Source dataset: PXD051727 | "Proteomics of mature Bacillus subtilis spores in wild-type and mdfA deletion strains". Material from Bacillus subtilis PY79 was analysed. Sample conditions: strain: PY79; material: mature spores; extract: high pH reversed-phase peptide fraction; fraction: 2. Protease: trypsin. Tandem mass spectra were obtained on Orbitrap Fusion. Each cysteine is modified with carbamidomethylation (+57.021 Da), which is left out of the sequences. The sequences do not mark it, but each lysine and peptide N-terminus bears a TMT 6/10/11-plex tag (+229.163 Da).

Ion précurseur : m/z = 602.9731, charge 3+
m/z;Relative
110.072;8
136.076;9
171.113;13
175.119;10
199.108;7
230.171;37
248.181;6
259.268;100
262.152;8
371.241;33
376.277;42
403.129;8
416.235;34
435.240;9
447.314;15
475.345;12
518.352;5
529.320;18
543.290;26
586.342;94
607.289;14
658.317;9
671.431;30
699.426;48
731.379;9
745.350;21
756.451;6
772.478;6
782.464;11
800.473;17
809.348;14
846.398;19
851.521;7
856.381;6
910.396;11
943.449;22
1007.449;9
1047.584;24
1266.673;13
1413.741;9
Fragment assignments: y1 +R at 175.119, y3 +M(+15.99)I at 435.240, y5 +GN(+0.98) at 607.289, y7 +SD at 809.348, y8 +T at 910.396, y9 +P at 1007.449, b2 +AD at 416.235, b3 +L at 529.320, b4 +G at 586.342, b5 +L at 699.426, b6 +T at 800.473, y3-CH4SO at 371.241, y5-CH4SO at 543.290, y6-CH4SO at 658.317, y8-CH4SO at 846.398, y9-CH4SO at 943.449, y14-NH3^2 at 745.350, b6-H2O at 782.464, a5 at 671.431, a6 at 772.478, whole tag at 230.171
Proposed peptide: ADLGLTPTSDGN(+0.98)M(+15.99)IR (prob. 0.98)
Modifications: deamidation on N12 and oxidation on M13; Formula: C72[13C]4H128N19[15N]O28S; Monoisotopic mass: 1805.9032 Da; Mass error: -3.2 ppm; Matched intensity: 62%; Backbone bonds with an ion: 10 of 14; Residues the ladder does not order: A1-D2, S9-D10, G11-N12, M13-I14